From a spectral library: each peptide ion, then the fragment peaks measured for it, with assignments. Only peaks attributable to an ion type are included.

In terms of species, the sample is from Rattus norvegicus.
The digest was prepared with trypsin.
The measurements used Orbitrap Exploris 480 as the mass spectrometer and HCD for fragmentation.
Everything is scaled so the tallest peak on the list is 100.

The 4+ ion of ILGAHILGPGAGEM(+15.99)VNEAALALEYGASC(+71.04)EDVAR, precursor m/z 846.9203
136.075|38% = imm(Y)
175.119|11% = y(1)
185.129|8% = int(AL)
199.181|6% = a(2)
221.092|9% = int(YG)
243.134|9% = int(LE)
244.092|7% = int(NE)
246.156|10% = y(2)
315.130|7% = int(NEA)
334.106|6% = int(GEM(+15.99))
345.224|12% = y(3)
386.170|7% = int(NEAA)
425.691|7% = y(7)^2+
460.254|15% = y(4)
492.293|10% = b(5)
571.255|11% = y(10)^2+
589.294|23% = y(5)
593.833|9% = b(13)^2+
605.377|16% = b(6)
667.349|16% = b(14)^2+
716.886|6% = b(15)^2+
718.465|24% = b(7)
763.340|42% = y(6)
773.900|7% = b(16)^2+
775.488|15% = b(8)
838.426|22% = b(17)^2+
850.372|69% = y(7)
864.945|7% = b(18)-18^2+
873.940|17% = b(18)^2+
874.444|24% = b(18)^2+ iso1
900.460|7% = b(19)-18^2+
900.959|13% = b(19)-17^2+
909.462|46% = b(19)^2+
921.411|30% = y(8)
929.548|5% = b(10)
966.006|13% = b(20)^2+
978.431|100% = y(9)
1000.596|20% = b(11)
1057.614|8% = b(12)
1141.494|53% = y(10)
1186.670|12% = b(13)
1270.534|23% = y(11)
1383.633|12% = y(12)
1432.767|6% = b(15)
1433.760|7% = b(15) iso1
1454.658|7% = y(13)
Probability: 0.90

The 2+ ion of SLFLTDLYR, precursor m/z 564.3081
120.081|40% = imm(F)
173.128|55% = a(2)
175.118|11% = y(1)
201.123|18% = b(2)
451.265|31% = y(3)
667.340|100% = y(5)
780.423|67% = y(6)
927.494|97% = y(7)
Probability: 0.99